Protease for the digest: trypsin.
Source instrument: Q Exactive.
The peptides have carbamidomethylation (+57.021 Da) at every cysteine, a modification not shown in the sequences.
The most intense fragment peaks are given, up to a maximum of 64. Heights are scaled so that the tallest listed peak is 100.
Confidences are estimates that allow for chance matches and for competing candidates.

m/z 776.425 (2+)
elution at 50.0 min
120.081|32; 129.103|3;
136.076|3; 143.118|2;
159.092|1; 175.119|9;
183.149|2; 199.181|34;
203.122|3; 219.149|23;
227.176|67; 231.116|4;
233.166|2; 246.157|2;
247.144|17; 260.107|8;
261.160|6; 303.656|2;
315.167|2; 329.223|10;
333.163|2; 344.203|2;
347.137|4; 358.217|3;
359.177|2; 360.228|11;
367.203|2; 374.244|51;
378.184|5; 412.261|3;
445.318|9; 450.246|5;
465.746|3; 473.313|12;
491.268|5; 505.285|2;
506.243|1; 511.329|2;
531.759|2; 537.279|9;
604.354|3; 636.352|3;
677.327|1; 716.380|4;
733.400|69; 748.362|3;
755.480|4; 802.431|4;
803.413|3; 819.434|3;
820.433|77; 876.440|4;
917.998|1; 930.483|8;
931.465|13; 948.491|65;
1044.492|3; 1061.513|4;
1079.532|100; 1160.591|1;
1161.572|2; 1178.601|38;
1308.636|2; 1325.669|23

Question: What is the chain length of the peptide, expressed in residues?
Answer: Length: 14 residues.

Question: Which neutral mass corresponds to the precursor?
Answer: With 1.00728 as the proton mass, (m/z − 1.00728) × 2 = 1550.835 Da.

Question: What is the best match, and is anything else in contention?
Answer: LLFVMQSPVSGFAR
ID confidence: near certain, 99%
Runners-up: none

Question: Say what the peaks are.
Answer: 175.119 is y1; 246.157 is y2; 450.246 is y4; 537.279 is y5; 636.352 is y6; 733.400 is y7; 367.203 is y7²⁺; 820.433 is y8; 948.491 is y9; 1079.532 is y10; 1178.601 is y11; 1325.669 is y12; 227.176 is b2; 374.244 is b3; 473.313 is b4; 604.354 is b5; 716.380 is y7-NH3; 803.413 is y8-NH3; 930.483 is y9-H2O; 931.465 is y9-NH3; 465.746 is y9-H2O²⁺; 1061.513 is y10-H2O; 531.759 is y10-NH3²⁺; 1160.591 is y11-H2O; 1161.572 is y11-NH3; 1308.636 is y12-NH3; 199.181 is a2; 445.318 is a4; 203.122 is int VM-CO; 219.149 is int FV-CO; 231.116 is int VM; 233.166 is int LF-CO; 247.144 is int FV; 260.107 is int MQ; 261.160 is int LF; 347.137 is int MQS; 359.177 is int VMQ; 360.228 is int LFV; 378.184 is int FVM; 491.268 is int LFVM; 506.243 is int FVMQ; 120.081 is imm(F)

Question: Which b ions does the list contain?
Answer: b2, b3, b4 and b5.

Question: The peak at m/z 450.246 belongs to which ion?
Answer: The ion y4 gives the peak at m/z 450.246; it corresponds to the last 4 residues (GFAR), charge 1+.